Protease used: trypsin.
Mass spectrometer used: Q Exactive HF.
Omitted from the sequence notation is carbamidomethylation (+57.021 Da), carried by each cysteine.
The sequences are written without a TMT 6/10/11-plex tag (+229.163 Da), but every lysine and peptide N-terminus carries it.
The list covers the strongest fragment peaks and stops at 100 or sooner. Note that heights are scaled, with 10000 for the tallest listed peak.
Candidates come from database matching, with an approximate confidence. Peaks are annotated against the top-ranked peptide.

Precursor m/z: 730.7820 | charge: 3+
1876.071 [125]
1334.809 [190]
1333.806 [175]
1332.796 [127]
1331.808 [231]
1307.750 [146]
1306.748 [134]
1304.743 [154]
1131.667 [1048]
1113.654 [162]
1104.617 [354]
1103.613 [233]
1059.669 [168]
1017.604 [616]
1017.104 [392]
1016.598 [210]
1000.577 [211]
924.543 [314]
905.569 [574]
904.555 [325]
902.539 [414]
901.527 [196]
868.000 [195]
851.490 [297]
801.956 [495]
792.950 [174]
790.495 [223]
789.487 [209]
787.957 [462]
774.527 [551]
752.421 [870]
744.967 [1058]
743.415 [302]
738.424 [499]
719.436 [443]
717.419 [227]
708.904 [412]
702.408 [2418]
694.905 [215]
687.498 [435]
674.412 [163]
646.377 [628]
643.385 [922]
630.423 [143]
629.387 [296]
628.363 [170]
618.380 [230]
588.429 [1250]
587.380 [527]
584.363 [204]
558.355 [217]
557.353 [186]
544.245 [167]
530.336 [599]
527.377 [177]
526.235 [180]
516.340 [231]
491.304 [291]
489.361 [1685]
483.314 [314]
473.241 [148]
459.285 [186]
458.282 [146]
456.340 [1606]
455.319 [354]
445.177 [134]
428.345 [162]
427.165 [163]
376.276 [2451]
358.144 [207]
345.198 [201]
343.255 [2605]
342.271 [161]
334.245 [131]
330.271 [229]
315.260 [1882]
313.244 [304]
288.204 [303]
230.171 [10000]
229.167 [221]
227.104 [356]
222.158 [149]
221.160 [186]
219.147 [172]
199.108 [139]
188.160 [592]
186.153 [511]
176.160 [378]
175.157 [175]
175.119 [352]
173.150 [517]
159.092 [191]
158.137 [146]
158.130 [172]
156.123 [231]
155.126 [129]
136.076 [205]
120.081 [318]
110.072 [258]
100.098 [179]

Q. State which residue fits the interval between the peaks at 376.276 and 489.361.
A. The distance between the peaks is 113.085, which fits the residue mass of leucine or isoleucine (L/I), 113.084.

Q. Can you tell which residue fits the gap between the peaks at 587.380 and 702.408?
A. Subtraction gives 115.028, which matches the residue mass of aspartate (D) (115.027).

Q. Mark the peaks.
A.
199.108: internal-PE-28
227.104: internal-PE
230.171: cleaved tag
315.260: a1
343.255: b1
358.144: internal-PEM
376.276: y1
428.345: a2
445.177: internal-PEMS
455.319: internal-KP
456.340: b2
489.361: y2
530.336: b5^2
544.245: internal-PEMSV
584.363: internal-KPE
587.380: b3
588.429: y3
643.385: b7^2
674.412: a4
687.498: y4
702.408: b4
708.904: b8^2
717.419: internal-LMDK
743.415: b9-18^2
744.967: y9^2
752.421: b9^2
774.527: y5
792.950: b10-18^2
801.956: b10^2
851.490: b11^2
868.000: y11^2
905.569: y6
924.543: y12^2
1016.598: y7-18
1059.669: b5
1113.654: y8-18
1131.667: y8

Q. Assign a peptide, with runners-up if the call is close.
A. ILMDKPEMSVVLK
Probability: 99%

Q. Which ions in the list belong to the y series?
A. y1, y2, y3, y4, y5, y6, y8, y9, y11 and y12.

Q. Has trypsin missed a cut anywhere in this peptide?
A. No.

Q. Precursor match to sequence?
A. The expected m/z is 730.7785, making the error +4.8 ppm.